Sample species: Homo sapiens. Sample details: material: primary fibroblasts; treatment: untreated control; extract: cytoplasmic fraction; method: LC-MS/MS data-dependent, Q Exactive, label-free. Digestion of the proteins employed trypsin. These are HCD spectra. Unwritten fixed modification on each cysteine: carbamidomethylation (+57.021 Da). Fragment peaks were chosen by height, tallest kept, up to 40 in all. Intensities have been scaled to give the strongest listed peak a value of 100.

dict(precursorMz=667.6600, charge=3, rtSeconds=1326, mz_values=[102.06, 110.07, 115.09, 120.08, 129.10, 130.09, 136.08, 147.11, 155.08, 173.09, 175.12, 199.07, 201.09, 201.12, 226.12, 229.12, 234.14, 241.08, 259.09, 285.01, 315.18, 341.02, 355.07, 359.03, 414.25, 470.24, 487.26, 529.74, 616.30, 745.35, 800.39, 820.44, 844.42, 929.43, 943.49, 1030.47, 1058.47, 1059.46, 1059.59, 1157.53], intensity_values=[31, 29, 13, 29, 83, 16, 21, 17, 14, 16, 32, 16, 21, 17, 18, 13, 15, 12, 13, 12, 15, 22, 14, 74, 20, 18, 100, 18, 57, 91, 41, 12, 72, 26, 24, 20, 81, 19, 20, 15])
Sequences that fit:
1. ASRVPSSDEEVVEEPQSR (prob. 0.90)
PTMs: none; Molecular formula: C81H133N25O34; Monoisotopic mass: 1999.9447 Da; Intensity explained: 60%; Bond coverage: 10 of 17; Species: Homo sapiens; Neutral mass: 1999.958 Da
Marked peaks:
| m/z | ion |
|---|---|
| 102.06 | E immonium |
| 175.12 | y1 |
| 201.12 | internal EV-CO |
| 226.12 | internal PQ |
| 229.12 | internal EV |
| 241.08 | internal EE-H2O |
| 259.09 | internal EE |
| 315.18 | b3 |
| 414.25 | b4 |
| 470.24 | y4-NH3 |
| 487.26 | y4 |
| 529.74 | b10++ |
| 616.30 | y5 |
| 745.35 | y6 |
| 800.39 | b8 |
| 844.42 | y7 |
| 929.43 | b9 |
| 943.49 | y8 |
| 1058.47 | b10 |
| 1157.53 | b11 |